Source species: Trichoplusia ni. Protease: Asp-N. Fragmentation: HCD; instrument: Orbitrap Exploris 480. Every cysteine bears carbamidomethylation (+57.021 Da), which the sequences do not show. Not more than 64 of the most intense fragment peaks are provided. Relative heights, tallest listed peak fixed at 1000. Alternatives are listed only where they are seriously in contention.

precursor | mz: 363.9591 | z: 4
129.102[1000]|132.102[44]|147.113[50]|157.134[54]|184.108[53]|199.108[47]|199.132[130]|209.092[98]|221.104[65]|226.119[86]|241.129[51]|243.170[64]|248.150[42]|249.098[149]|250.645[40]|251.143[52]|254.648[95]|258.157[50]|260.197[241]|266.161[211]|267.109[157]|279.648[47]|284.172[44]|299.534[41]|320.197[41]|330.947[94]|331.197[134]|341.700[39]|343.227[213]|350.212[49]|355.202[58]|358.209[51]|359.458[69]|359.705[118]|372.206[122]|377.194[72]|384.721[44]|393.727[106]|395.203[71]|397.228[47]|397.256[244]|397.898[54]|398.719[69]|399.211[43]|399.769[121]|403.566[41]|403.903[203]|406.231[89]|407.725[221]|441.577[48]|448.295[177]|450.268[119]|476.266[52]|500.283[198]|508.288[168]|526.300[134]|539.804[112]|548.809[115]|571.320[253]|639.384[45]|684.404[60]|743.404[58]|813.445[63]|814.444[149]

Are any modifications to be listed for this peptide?
The answer is no.

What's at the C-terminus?
Leucine or isoleucine, written L/I.

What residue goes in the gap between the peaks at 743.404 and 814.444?
Gap 71.040: alanine (A), residue mass 71.037.

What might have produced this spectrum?
* DKTRLEALEHKL (confidence 98%)

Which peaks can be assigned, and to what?
132.102 y1+ | 199.132 y3++ | 226.119 b2-H2O+ | 243.170 y2-NH3+ | 251.143 b4++ | 254.648 y4-H2O++ | 260.197 y2+ | 320.197 y5++ | 359.458 precursor-H2O++++ | 359.705 precursor-NH3++++ | 372.206 b6++ | 377.194 int(EHK-H2O) | 395.203 int(EHK) | 397.256 y3+ | 398.719 b7-H2O++ | 399.211 b7-NH3++ | 403.903 y10+++ | 407.725 b7++ | 500.283 int(TRLE) | 508.288 y4-H2O+ | 526.300 y4+ | 639.384 y5+ | 743.404 b6+ | 814.444 b7+

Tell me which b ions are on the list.
b4, b6 and b7.

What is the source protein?
Enhancer of mRNA-decapping protein 4 isoform X1 (LOC113501101, A0A7E5WB31), residues 924 to 935.